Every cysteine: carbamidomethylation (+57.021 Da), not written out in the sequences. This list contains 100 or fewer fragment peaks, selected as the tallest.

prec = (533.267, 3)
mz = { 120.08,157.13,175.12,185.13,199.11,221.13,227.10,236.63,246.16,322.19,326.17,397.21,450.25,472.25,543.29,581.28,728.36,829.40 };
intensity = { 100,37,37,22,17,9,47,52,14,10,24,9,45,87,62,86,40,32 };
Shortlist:
* LAPEVAGMTFMQFR (prob. 99%)
Chemical formula: C72H112N18O19S2
Monoisotopic mass: 1596.7793 Da
Intensity explained: 69%
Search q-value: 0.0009
Protein: aminomethyltransferase (gcvT-I, Q88P67)
Precursor neutral mass: 1596.779 Da
Order taken from the database: L1-A2, P3-M8
What each peak is: {"immonium F": 120.08, "a2": 157.13, "y1": 175.12, "b2": 185.13, "internal-PE-CO": 199.11, "internal-PE": 227.10, "y2": 322.19, "internal-PEV": 326.17, "internal-APEV": 397.21, "y3": 450.25, "y4": 581.28, "y5": 728.36, "y6": 829.40}

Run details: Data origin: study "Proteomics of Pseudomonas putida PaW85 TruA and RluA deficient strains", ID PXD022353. The sample under study is from Pseudomonas putida KT2440. The sample: strain: PaW85 (KT2440 isogenic); material: whole cells; genotype: wild type; medium: M9 glucose + casamino acids; time: mid-log phase. Proteins were digested with trypsin. Spectra from LTQ Orbitrap XL.